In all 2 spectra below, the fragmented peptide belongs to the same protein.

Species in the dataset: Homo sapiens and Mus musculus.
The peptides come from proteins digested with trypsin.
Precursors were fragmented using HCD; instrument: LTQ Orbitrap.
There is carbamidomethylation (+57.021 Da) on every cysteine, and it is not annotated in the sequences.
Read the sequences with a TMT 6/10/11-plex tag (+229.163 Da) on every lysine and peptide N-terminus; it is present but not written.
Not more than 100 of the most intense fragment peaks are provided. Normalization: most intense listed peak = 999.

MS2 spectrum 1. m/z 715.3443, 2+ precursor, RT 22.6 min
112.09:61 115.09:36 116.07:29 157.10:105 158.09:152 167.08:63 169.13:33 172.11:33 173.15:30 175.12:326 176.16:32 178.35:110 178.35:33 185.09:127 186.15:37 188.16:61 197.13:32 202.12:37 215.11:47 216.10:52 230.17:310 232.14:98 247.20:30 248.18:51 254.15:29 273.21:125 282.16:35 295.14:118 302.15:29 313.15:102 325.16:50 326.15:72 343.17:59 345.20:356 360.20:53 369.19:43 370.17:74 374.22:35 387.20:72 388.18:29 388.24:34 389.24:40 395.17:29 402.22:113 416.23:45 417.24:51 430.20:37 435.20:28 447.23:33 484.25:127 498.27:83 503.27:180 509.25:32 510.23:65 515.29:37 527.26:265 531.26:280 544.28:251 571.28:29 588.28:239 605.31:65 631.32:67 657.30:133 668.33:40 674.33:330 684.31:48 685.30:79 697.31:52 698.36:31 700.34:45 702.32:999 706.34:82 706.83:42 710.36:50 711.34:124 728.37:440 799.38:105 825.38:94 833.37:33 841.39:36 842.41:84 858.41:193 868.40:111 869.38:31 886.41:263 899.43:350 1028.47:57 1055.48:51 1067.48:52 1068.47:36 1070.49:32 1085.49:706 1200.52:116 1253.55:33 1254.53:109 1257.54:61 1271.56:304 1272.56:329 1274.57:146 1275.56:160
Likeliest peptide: DGEGNPSPSQGR
ID confidence: 99%
Peak labels: 112.09 is imm. R-NH3, 157.10 is int PS-CO, 158.09 is y1-NH3, 167.08 is int PS-H2O, 175.12 is y1, 185.09 is int PS, 215.11 is y2-NH3, 216.10 is int SQ, 230.17 is whole tag, 232.14 is y2, 295.14 is int PSQ-H2O, 313.15 is int PSQ, 343.17 is y3-NH3, 345.20 is b1, 360.20 is y3, 370.17 is int PSQG, 374.22 is a2, 402.22 is b2, 430.20 is y4-NH3, 447.23 is y4, 503.27 is a3, 527.26 is y5-NH3, 531.26 is b3, 544.28 is y5, 588.28 is b4, 631.32 is y6, 674.33 is a5, 684.31 is b5-H2O, 685.30 is b5-NH3, 702.32 is b5, 706.34 is prec-H2O++, 706.83 is prec-NH3++, 710.36 is y7-H2O, 711.34 is y7-NH3, 728.37 is y7, 799.38 is b6, 825.38 is y8-NH3, 842.41 is y8, 858.41 is a7, 868.40 is b7-H2O, 869.38 is b7-NH3, 886.41 is b7, 899.43 is y9, 1028.47 is y10, 1067.48 is y11-H2O, 1068.47 is y11-NH3, 1070.49 is b9, 1085.49 is y11

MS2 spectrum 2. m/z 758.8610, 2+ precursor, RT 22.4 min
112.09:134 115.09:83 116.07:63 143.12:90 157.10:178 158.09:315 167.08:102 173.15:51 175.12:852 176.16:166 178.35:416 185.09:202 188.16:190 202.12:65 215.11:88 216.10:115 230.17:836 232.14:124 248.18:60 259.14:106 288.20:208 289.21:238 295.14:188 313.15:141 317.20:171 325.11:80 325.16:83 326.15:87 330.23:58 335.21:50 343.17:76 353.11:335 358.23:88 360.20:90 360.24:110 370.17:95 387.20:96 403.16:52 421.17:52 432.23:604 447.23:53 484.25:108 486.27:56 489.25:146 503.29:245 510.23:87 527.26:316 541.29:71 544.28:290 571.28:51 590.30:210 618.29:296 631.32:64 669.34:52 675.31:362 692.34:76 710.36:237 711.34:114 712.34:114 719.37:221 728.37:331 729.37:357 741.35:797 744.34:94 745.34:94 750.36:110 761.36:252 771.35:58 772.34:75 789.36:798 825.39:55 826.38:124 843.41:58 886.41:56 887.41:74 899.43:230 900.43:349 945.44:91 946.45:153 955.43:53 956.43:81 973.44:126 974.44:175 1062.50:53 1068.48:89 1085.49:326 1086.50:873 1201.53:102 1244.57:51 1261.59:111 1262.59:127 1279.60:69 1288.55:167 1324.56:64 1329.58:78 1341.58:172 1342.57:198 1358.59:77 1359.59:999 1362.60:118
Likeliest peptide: SDGEGNPSPSQGR
ID confidence: 99%
Peak labels: 112.09 is imm. R-NH3, 158.09 is y1-NH3, 175.12 is y1, 215.11 is y2-NH3, 230.17 is whole tag, 232.14 is y2, 289.21 is a1, 295.14 is int PSQ-H2O, 313.15 is int PSQ, 317.20 is b1, 343.17 is y3-NH3, 360.20 is y3, 370.17 is int PSQG, 432.23 is b2, 447.23 is y4, 489.25 is b3, 527.26 is y5-NH3, 544.28 is y5, 590.30 is a4, 618.29 is b4, 631.32 is y6, 675.31 is b5, 710.36 is y7-H2O, 711.34 is y7-NH3, 728.37 is y7, 761.36 is a6, 771.35 is b6-H2O, 772.34 is b6-NH3, 789.36 is b6, 825.39 is y8-NH3, 886.41 is b7, 899.43 is y9, 945.44 is a8, 955.43 is b8-H2O, 973.44 is b8, 1085.49 is y11

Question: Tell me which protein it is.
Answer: Collagen alpha-1(XII) chain (Col12a1, Q60847, Mus musculus).